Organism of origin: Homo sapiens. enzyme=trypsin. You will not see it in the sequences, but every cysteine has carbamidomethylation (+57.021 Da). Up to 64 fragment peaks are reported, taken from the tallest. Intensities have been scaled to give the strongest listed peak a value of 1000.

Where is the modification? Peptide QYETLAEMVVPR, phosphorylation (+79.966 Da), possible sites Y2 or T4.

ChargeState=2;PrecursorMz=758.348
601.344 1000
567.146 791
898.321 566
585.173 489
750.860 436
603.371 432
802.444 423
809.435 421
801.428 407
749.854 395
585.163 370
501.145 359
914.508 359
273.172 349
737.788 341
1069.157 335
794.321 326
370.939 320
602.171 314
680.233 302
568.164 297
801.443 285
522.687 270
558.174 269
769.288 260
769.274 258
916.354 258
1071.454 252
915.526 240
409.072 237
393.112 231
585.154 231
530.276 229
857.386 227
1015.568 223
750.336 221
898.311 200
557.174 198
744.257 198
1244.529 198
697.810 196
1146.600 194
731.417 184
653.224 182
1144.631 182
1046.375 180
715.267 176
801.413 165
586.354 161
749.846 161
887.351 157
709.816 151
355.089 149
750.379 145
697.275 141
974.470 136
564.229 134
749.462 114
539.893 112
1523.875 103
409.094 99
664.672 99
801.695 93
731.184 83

Supporting ion data: b(3) at 501.145 and y(9) at 1015.568. Fit: Y2, not T4. The modification is located at Y2, i.e. QY(ph)ETLAEMVVPR.

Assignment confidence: 0.99
Fragment annotation: 501.145 [b(3)] | 585.163 [b(4)-NH3] | 601.344 [y(5)] | 715.267 [b(5)] | 749.846 [p-NH3++] | 769.274 [b(6)-NH3] | 801.428 [y(7)] | 898.321 [b(7)-NH3] | 914.508 [y(8)] | 1015.568 [y(9)] | 1046.375 [b(8)] | 1244.529 [b(10)]